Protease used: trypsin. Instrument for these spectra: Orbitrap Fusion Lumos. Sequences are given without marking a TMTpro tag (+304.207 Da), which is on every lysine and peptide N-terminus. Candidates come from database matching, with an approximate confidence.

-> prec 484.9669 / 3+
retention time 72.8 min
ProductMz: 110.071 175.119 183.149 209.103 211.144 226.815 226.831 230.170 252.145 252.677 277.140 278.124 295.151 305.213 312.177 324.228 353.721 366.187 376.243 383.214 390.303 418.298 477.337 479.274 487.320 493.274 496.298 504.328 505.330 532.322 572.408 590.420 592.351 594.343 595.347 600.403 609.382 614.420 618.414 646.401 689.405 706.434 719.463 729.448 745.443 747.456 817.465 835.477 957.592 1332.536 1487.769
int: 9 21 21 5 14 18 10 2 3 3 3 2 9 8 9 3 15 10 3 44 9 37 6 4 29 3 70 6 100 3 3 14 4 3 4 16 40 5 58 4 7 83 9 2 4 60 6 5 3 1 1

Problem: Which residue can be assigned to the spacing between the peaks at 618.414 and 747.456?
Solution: Here the gap is 129.042, a match for glutamate (E) with its residue mass of 129.043.

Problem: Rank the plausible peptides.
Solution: LSLEPLIAHR, probability 99%

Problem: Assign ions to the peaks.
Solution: Imm-H = 110.071; y1 = 175.119; int. PL-CO = 183.149; int. AH = 209.103; int. PL = 211.144; y2-NH3 = 295.151; intact tag = 305.213; y2 = 312.177; int. PLI = 324.228; y6^2 = 353.721; y3-NH3 = 366.187; y3 = 383.214; a1 = 390.303; b1 = 418.298; a2 = 477.337; y4-NH3 = 479.274; b2-H2O = 487.320; y4 = 496.298; b2 = 505.330; int. PLIAH = 532.322; a3 = 590.420; y5-NH3 = 592.351; b3-H2O = 600.403; y5 = 609.382; b3 = 618.414; y6-NH3 = 689.405; y6 = 706.434; a4 = 719.463; b4-H2O = 729.448; b4 = 747.456; y7-H2O = 817.465; y7 = 835.477; b6 = 957.592

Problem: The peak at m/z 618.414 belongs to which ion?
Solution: m/z 618.414 is labelled b3, which refers to the first 3 residues (LSL), charge 1+.

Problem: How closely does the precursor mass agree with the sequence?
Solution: The calculated m/z equals 484.9668; accordingly, the error equals +0.3 ppm.

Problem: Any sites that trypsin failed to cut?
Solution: Missed sites: 0.

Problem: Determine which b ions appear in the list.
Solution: b1, b2, b3, b4 and b6.